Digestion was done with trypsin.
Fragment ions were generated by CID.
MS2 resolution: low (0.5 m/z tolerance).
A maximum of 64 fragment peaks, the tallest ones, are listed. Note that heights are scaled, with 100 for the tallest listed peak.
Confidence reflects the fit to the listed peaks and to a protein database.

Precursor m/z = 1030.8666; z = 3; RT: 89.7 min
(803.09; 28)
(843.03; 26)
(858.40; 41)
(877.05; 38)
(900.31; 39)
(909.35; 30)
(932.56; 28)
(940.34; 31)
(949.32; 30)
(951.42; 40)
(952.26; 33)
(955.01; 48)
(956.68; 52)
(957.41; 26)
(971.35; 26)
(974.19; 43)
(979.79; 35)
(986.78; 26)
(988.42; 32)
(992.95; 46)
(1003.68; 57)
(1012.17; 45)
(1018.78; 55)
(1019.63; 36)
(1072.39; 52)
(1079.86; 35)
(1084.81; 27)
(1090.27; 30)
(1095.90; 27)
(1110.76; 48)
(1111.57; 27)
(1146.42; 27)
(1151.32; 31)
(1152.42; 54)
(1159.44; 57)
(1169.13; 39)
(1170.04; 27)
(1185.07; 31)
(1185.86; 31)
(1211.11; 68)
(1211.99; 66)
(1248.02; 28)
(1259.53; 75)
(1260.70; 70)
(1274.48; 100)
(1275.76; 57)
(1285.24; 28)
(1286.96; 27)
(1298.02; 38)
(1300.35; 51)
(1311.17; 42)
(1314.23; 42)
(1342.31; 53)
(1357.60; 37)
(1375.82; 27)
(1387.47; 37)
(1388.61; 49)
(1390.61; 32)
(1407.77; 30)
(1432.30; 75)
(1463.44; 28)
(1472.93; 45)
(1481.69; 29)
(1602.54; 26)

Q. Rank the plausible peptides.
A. KVLETVFDDVIMVDVLDSGDSAHLTLMK
Confidence: almost certain

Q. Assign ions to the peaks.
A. y_8 (900.31) | y_10 (1072.39) | y_11 (1159.44) | y_12 (1274.48) | y_13 (1387.47) | y_20++ (1079.86) | y_22++ (1211.11) | y_24++ (1311.17) | y_25++ (1375.82) | y_26++ (1432.30) | y_27++ (1481.69) | b_10 (1146.42) | b_11 (1259.53) | b_12 (1390.61) | b_14++ (803.09) | b_16++ (909.35) | b_20++ (1095.90) | b_24++ (1300.35) | b_27++ (1472.93) | b_17-H2O++ (957.41) | b_8 or b_26-H2O+++ (932.56)

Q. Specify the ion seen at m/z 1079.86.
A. At m/z 1079.86: y_20++, corresponding to the last 20 residues (DVIMVDVLDSGDSAHLTLMK), charge 2+.

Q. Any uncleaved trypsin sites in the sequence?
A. Count: 1. Location: after K1.